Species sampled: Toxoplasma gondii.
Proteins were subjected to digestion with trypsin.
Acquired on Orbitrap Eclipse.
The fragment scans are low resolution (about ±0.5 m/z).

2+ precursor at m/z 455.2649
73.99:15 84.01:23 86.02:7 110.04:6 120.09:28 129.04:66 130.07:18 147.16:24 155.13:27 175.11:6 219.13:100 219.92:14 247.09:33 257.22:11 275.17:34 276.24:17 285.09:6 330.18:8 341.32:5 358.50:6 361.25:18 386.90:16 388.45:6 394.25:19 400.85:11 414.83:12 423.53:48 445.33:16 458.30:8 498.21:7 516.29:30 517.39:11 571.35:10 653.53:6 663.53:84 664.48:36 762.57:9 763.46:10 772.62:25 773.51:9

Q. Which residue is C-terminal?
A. That is lysine (K).

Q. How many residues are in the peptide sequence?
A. 8 residues long.

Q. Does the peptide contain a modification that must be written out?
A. Yes. Present: oxidation on M1.

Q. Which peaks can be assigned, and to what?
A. y1 +K (147.16), y2 +K (275.17), y3 +I (388.45), y4 +G (445.33), y5 +A (516.29), y6 +F (663.53), y7 +V (762.57), b2 +M[+15.9949]V (247.09), b3 +F (394.25), b7 (763.46), y1-H2O (129.04), y2-H2O (257.22), y5-H2O (498.21), a2 (219.13), imm(L/I) (86.02), y5 isotope (517.39), y6 isotope (664.48)

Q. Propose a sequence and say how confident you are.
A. M[+15.9949]VFAGIKK
Confidence: near certain

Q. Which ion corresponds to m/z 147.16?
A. m/z: 147.16 | Ion: y1 | Description: the last residue (K), charge 1+

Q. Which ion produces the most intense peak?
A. m/z 219.13 is assigned as a2, that is, the first 2 residues (MV), charge 1+, minus CO.